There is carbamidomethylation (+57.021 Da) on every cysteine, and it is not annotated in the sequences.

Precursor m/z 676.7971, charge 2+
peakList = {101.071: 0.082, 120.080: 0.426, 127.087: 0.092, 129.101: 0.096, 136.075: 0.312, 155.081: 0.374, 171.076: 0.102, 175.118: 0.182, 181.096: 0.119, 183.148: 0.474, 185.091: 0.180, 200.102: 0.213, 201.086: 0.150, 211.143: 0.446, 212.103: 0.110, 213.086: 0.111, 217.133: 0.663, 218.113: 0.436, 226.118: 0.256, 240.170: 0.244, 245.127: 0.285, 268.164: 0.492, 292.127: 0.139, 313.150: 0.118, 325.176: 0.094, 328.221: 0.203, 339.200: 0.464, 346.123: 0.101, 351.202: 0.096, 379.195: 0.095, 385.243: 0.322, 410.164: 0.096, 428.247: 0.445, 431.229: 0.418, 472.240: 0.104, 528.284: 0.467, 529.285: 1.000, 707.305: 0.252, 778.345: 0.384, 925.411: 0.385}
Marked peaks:
* 175.12 = y1 +R
* 707.31 = y6
* 778.35 = y7 +A
* 925.41 = y8 +F
* 213.09 = b2 +DP
* 410.16 = b4-H2O
* 185.09 = a2
* 120.08 = imm F
Assignment: DPNTFASGCLDR, probable
Formula: C55H85N17O21S
Precursor error: -2.2 ppm
Intensity explained: 18%
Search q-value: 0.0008
Neutral mass: 1351.580 Da

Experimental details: Biological source: Saccharomycopsis capsularis. The study asks whether the conserved tRNA-Leu(CAG) gene in Saccharomycopsis yeasts, which translate CUG as serine, contributes to leucine translation at CUG codons. This dataset covers proteomics of an S. capsularis strain with the single tRNA-Leu(CAG) gene deleted, grown vegetatively, to check the amino acid identity at CUG sites. Sample conditions: strain: NRRL Y-17639; genotype: tRNA-Leu(CAG) deletion; material: cells; medium: YPD agar; time: 3 days vegetative growth. Digested with trypsin. These spectra were measured on Q Exactive. Note that fragments of known charge are reported as if singly charged.